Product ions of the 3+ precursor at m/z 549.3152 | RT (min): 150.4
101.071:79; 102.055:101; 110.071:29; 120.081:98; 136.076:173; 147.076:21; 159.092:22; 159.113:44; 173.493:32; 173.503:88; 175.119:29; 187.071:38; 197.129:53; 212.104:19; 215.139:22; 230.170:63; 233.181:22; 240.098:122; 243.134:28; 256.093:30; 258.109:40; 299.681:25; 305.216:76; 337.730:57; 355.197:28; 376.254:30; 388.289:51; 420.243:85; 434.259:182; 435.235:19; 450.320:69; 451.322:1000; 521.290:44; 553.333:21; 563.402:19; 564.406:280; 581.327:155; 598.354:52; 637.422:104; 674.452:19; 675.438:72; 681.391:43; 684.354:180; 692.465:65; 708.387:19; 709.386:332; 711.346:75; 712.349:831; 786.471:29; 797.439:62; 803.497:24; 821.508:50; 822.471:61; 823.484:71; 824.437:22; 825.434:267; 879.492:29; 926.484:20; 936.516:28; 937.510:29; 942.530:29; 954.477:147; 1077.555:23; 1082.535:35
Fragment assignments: immonium Q (101.071), immonium E (102.055), immonium Y (136.076), internal-IE-CO (215.139), internal-EQ-H2O (240.098), internal-IE (243.134), internal-EQ (258.109), whole tag (305.216), b1 (420.243), y1 (451.322), a2 (521.290), y2 (564.406), y3-H2O (674.452), y3-NH3 (675.438), a3 (684.354), y3 (692.465), b3 (712.349), a4 (797.439), y4-H2O (803.497), y4 (821.508), b4 (825.434), a5 (926.484), b5 (954.477), b6 (1082.535)
Suggested sequence: [TMTpro]-DEYIEQLK[TMTpro] (near certain, 99%)
Calculated mass: 1644.9220 Da; Precursor error: +1.1 ppm; Precursor neutral mass: 1644.924 Da; Order taken from the database: E2-Y3

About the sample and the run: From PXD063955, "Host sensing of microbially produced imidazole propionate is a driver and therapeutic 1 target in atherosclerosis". Organism(s): Mus musculus. The sample was digested using trypsin. Instrument = Orbitrap Fusion; fragmentation = HCD.